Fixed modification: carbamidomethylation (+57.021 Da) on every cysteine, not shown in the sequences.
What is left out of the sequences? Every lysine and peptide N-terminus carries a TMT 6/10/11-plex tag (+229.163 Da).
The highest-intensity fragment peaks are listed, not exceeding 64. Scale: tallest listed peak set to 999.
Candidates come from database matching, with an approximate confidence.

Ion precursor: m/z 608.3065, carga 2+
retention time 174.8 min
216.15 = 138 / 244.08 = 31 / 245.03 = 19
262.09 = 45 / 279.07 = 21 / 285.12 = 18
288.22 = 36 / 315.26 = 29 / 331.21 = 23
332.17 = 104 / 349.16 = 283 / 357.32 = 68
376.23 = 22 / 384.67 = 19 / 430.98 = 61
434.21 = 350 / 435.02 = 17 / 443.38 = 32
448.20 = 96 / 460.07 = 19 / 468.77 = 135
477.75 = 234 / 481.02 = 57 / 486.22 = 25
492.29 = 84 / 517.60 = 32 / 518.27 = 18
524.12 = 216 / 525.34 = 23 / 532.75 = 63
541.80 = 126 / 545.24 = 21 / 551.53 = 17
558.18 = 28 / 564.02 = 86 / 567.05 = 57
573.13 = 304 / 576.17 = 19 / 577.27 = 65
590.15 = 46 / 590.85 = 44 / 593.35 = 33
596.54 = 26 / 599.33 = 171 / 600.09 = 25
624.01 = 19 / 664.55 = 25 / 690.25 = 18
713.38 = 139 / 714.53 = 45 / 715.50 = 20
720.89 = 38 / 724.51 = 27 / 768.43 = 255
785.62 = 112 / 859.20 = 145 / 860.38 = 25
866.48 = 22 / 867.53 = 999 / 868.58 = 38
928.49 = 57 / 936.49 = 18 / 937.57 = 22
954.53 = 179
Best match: DFIYVSQD - confident
Modified residues: only the fixed ones; Molecular formula: C53[13C]4H83N10[15N]O18; Theoretical neutral mass: 1214.6022 Da; Mass error: -3.1 ppm; Matched intensity: 43%; Backbone bonds with an ion: 4 of 7; Species: Rattus norvegicus; Measured neutral mass: 1214.598 Da
Assignments:
- 244.08: y2-H2O
- 262.09: y2
- 331.21: y3-H2O
- 332.17: y3-NH3
- 349.16: y3
- 448.20: y4
- 492.29: b2
- 593.35: y5-H2O
- 599.33: precursor-H2O(2+)
- 724.51: y6
- 768.43: b4
- 867.53: b5
- 868.58: b5 isotope
- 936.49: b6-H2O
- 954.53: b6

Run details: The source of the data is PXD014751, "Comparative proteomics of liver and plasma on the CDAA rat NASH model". The material is from Rattus norvegicus. Experimental condition: strain: Han Wistar (RjHan:WI); time: 12 weeks on diet; diet: CDAA and CSAA animals mixed in one TMT plex. The protease here was trypsin. MS instrument: Orbitrap Fusion Lumos | fragmentation: CID. Low-resolution MS/MS; allow 0.5 m/z on fragment masses.